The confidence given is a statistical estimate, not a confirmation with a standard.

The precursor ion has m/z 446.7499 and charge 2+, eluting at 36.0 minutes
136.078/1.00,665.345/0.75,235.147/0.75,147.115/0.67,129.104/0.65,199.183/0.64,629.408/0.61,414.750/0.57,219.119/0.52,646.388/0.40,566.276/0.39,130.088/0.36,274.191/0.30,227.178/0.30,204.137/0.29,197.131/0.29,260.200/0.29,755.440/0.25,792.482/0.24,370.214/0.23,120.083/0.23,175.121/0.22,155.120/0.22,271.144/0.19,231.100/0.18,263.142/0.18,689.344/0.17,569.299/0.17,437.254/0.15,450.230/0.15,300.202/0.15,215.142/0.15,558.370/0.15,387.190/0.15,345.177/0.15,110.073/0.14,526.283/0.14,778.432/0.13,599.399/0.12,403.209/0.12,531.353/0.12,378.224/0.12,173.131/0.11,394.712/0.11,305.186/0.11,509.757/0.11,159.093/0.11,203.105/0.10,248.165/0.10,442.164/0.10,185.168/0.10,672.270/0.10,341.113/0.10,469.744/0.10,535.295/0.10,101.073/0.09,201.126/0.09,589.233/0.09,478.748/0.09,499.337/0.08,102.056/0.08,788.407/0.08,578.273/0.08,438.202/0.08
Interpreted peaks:
mz,ion
147.115,y1
260.200,y2
531.353,y5
646.388,y6
130.088,y1-NH3
219.119,a2
Sequence: M[Oxidation]VDSALIK, 98%
Mods: oxidation on M1
Molecular formula: C38H69N9O13S
Calculated mass: 891.4736 Da
Explained intensity: 16%
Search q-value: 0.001

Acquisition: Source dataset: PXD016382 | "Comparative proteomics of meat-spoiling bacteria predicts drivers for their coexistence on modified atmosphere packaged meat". The proteins underwent trypsin digestion. Mass spectrometer Q Exactive HF-X, fragmentation HCD.